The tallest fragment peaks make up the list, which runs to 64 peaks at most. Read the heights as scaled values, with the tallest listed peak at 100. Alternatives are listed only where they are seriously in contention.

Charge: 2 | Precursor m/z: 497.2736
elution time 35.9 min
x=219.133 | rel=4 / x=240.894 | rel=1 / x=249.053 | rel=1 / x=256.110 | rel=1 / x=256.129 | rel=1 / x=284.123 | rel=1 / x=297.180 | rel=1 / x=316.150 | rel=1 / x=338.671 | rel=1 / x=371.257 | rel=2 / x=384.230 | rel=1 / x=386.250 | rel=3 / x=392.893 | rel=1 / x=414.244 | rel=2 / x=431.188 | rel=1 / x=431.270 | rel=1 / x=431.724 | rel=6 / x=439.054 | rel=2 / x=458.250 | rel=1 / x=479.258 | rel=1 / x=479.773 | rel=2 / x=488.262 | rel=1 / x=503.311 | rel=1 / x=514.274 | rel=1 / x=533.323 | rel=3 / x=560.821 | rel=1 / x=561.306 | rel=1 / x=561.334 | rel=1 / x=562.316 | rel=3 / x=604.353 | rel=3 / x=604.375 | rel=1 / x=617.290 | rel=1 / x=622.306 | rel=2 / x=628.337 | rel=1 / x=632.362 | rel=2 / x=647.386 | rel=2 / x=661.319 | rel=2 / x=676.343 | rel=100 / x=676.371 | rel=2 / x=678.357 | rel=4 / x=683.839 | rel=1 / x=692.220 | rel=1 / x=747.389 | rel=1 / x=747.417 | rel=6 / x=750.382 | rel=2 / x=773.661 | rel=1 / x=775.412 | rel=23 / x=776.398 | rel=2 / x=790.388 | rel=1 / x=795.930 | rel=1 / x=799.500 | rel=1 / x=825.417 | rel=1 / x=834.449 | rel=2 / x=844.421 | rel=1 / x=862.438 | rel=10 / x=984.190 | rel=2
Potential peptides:
1) RGLSFDVSL 0.98
Formula: C44H72N12O14 | Calculated mass: 992.5291 Da | Matched intensity: 70% | Cleavages seen: 5 of 8 | Protein: Polymeric immunoglobulin receptor (Pigr, O70570) | Location: 117-125 | Taxon: Mus musculus | Neutral mass: 992.533 Da | Order taken from the database: R1-S4
Annotated peaks:
mz,ion
676.343,b6
775.412,b7
862.438,b8
431.724,b8 2+
747.417,a7
219.133,y2
386.250,a4
414.244,b4
834.449,a8
338.671,b6 2+
488.262,precursor-H2O 2+
844.421,b8-H2O
561.306,b5

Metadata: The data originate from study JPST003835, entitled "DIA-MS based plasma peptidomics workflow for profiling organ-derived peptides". The sample was sourced from Mus musculus. Sample details: material: plasma; extract: endogenous peptide extract. Was there a digestion step? No, the peptides were measured without protease treatment. Note that the instrument was timsTOF HT.